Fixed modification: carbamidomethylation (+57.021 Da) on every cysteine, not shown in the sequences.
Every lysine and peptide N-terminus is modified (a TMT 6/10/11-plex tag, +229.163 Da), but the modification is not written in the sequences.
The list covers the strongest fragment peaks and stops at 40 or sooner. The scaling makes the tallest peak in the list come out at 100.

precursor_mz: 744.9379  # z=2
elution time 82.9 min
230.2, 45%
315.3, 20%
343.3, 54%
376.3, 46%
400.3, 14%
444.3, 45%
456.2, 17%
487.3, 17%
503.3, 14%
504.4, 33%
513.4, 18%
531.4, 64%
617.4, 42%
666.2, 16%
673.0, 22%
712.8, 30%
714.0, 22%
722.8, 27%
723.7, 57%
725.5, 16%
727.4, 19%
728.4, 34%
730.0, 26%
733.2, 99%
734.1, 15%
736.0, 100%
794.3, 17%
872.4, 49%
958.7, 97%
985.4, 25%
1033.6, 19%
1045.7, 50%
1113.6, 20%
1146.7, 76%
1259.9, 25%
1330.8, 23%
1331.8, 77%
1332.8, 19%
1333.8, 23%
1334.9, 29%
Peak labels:
315.3,a(1)
343.3,b(1)
376.3,y(1)
444.3,b(2)
487.3,y(2)-NH3
503.3,a(3)
504.4,y(2)
513.4,b(3)-H2O
531.4,b(3)
617.4,y(3)
725.5,b(5)-H2O
736.0,parent-H2O 2+
872.4,b(6)
958.7,y(6)
1045.7,y(7)
1113.6,b(8)
1146.7,y(8)
Interpretation: LTSPDEIQK [firm, 99%]
Modifications: only the fixed ones | Explained intensity: 52% | Backbone bonds with an ion: 6 of 8 | Protein's organism: Paratrimastix pyriformis | Observed mass: 1487.861 Da

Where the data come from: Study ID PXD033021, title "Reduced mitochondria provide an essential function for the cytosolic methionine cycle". The sample was taken from Paratrimastix pyriformis. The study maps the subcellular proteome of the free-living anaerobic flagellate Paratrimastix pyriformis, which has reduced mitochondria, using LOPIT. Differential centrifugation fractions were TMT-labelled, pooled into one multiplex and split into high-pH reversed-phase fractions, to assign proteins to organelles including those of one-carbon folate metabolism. Sample details: material: cells; tmt channels: differential centrifugation subcellular fractions (LOPIT). Proteins were proteolysed with trypsin. For these measurements the instrument was Orbitrap Fusion and fragmentation was done by CID. MS2 resolution: low (0.5 m/z tolerance).